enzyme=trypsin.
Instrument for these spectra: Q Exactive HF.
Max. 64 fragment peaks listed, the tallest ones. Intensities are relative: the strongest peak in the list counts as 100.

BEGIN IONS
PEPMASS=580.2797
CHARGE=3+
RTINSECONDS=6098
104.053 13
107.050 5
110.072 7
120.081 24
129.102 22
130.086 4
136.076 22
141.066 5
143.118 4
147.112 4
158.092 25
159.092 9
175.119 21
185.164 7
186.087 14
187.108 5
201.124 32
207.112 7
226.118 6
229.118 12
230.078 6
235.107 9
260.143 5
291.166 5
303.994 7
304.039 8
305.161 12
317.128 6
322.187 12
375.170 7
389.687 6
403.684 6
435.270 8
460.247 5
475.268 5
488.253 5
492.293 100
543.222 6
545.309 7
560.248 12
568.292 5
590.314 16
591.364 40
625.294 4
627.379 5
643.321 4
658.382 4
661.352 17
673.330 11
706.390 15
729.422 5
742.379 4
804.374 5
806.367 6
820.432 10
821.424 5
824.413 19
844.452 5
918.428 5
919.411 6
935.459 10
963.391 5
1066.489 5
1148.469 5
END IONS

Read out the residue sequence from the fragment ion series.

The neutral mass is 1737.817 Da for the 3+ precursor at m/z 580.2797.

y series, reading in from the C-terminus, initial value water plus a proton (19.018):
y1 175.119: +156.101 = R
y2 322.187: +147.068 = F
y3 435.270: +113.083 = L/I
y4 492.293: +57.023 = G
y5 591.364: +99.071 = V
y6 706.390: +115.026 = D
y7 820.432: +114.042 = N
y8 935.459: +115.027 = D
y9 1066.489: +131.030 = M
What is left from the last y ion to MH+: 672.34 = residues not identified by this step

b series, read from the N-terminus, starting from a proton (1.007):
b2 186.087: +185.080 = maybe A + N, or G + Q; order not shown
b3 317.128: +131.041 = M
b5 560.248: +243.120 = maybe D + K, or G + W, or R + S; order not shown
b6 673.330: +113.082 = L/I
b7 804.374: +131.044 = M
b8 919.411: +115.037 = D
b10 1148.469: +229.058 = maybe D + N; order not shown

Putting the steps together: <185.080>M<243.120>LMDNDVGLFR. This is not a full sequence. Each L may be isoleucine.

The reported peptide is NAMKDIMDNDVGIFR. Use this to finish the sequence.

NA accounts for the 185.080 gap (calc. 185.080).
KD accounts for the 243.120 gap (calc. 243.122).
Calculated mass 1737.818 Da; observed 1737.817 Da.

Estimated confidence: confident
Fragment assignments: 104.05 = immonium M; 120.08 = immonium F; 158.09 = a2; 175.12 = y1; 186.09 = b2; 201.12 = internal DI-CO; 229.12 = internal DI; 230.08 = internal DN; 260.14 = internal MK; 305.16 = y2-NH3; 317.13 = b3; 322.19 = y2; 375.17 = internal MKD; 435.27 = y3; 475.27 = y4-NH3; 488.25 = internal MKDI; 492.29 = y4; 543.22 = b5-NH3; 560.25 = b5; 591.36 = y5; 673.33 = b6; 706.39 = y6; 804.37 = b7; 820.43 = y7; 918.43 = y8-NH3; 919.41 = b8; 935.46 = y8; 1066.49 = y9; 1148.47 = b10